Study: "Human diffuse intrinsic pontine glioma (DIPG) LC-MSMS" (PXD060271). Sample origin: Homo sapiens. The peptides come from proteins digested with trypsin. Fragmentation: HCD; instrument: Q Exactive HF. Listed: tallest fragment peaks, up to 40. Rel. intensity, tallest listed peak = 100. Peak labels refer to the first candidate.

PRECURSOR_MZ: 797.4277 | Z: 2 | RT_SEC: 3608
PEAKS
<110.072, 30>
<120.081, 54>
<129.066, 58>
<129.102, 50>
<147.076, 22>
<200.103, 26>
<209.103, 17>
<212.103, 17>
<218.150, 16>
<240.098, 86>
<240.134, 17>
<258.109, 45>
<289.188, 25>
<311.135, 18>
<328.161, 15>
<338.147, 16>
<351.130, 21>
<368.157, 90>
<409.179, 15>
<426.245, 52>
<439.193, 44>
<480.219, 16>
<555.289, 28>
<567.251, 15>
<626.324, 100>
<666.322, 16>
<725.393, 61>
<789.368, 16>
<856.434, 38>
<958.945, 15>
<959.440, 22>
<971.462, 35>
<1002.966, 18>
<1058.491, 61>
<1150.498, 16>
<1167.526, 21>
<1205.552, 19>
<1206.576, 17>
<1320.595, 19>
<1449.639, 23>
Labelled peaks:
  129.102 y1-H2O
  426.245 y7-NH3^2
  240.134 b2-H2O
  120.081 imm F
Proposed peptide: KEAYFSYM[+15.9949]GKILK
Estimated probability: 0.15
Could also be: VVEVLAGHGH[+57.0215]LYSR, probability 0.10; VVEVLAGH[+57.0215]GHLYSR, probability 0.10; VVE[+57.0215]VLAGHGHLYSR, probability 0.10